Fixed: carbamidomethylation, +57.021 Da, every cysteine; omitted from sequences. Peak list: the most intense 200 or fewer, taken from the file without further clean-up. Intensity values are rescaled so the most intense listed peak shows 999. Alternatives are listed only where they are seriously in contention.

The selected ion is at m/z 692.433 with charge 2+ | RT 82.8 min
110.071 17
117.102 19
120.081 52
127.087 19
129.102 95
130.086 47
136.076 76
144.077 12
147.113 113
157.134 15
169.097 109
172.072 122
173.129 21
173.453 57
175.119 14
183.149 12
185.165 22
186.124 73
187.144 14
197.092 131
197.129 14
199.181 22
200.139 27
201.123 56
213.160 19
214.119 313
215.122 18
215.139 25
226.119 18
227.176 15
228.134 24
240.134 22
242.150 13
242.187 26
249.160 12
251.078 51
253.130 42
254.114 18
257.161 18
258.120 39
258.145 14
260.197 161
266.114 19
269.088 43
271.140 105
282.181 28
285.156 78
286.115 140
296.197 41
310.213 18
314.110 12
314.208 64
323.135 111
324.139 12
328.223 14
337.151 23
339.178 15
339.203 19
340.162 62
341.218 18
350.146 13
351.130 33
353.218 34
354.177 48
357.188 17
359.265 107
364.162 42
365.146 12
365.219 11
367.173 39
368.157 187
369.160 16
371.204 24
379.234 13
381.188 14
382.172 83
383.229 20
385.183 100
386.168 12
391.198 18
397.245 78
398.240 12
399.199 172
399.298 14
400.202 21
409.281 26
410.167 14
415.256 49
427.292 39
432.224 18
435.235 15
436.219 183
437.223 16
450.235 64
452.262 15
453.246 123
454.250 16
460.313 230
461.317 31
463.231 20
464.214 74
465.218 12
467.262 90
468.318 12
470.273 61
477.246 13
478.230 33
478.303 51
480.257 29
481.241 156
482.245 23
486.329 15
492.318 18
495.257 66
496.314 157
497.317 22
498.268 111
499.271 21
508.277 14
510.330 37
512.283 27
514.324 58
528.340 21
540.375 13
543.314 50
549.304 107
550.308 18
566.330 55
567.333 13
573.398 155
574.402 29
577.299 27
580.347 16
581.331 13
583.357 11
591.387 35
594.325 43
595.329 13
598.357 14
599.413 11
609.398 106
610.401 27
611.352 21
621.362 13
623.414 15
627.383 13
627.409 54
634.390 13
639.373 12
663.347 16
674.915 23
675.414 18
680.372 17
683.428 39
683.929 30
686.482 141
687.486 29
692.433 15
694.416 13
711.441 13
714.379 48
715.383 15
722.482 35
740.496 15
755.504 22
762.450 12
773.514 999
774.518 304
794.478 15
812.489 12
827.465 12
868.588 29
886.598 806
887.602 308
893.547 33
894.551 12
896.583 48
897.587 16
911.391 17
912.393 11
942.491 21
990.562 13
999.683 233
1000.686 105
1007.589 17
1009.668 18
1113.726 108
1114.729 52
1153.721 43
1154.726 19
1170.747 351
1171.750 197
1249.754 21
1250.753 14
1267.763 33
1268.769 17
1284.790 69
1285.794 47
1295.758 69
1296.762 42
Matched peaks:
147.11 y1 +K
260.20 y2 +L
359.27 y3 +V
460.31 y4 +T
573.40 y5 +L
686.48 y6 +L
773.51 y7 +S
886.60 y8 +I
999.68 y9 +L
1113.73 y10 +N
1170.75 y11 +G
1284.79 y12 +N
214.12 b2 +VN
271.14 b3 +G
385.18 b4 +N
498.27 b5 +L
611.35 b6 +I
129.10 y1-H2O
130.09 y1-NH3
242.19 y2-H2O
755.50 y7-H2O
868.59 y8-H2O
1153.72 y11-NH3
1267.76 y12-NH3
634.39 y12-NH3++
197.09 b2-NH3
253.13 b3-H2O
254.11 b3-NH3
367.17 b4-H2O
368.16 b4-NH3
480.26 b5-H2O
481.24 b5-NH3
594.33 b6-NH3
680.37 b7-H2O
1007.59 b10-H2O
186.12 a2
357.19 a4
470.27 a5
583.36 a6
683.43 parent-H2O++
692.43 parent++
144.08 internal-NG-CO
172.07 internal-NG
173.13 internal-IS-CO
185.17 internal-VL-CO
187.14 internal-LT-CO
197.13 internal-LT-H2O
199.18 internal-LI-CO
200.14 internal-NL-CO
201.12 internal-IS
213.16 internal-VL
215.14 internal-LT
227.18 internal-LI
228.13 internal-NL
285.16 internal-GNL
286.12 internal-NGN
296.20 internal-LIS-H2O
310.21 internal-LLT-H2O
314.21 internal-LIS
328.22 internal-LLT
341.22 internal-NLI
398.24 internal-GNLI
399.20 internal-NGNL
415.26 internal-SLLT
427.29 internal-LISL
215.12 b2 iso1
369.16 b4-NH3 iso1
400.20 internal-NGNL iso1
461.32 y4 iso1
482.25 b5-NH3 iso1
499.27 b5 iso1
574.40 y5 iso1
595.33 b6-NH3 iso1
683.93 parent-H2O++ iso1
687.49 y6 iso1
774.52 y7 iso1
887.60 y8 iso1
1000.69 y9 iso1
1114.73 y10 iso1
1154.73 y11-NH3 iso1
1171.75 y11 iso1
1268.77 y12-NH3 iso1
1285.79 y12 iso1
Putative peptide: VNGNLISLLTVLK
Confidence: secure
PTMs: none; Molecular formula: C63H114N16O18; Calculated monoisotopic mass: 1382.8497 Da; Intensity explained: 67%; Species: Sulfurospirillum multivorans; Residues whose order the peaks leave open: none

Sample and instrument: Species listed for the study: Sulfurospirillum multivorans and Sulfurospirillum cavolei NBRC 109482. Conditions of this sample: material: cells; extract: crude extract, short SDS gel cleanup. The protein sample was treated with trypsin for digestion. Instrument: Orbitrap Fusion (fragmentation by HCD).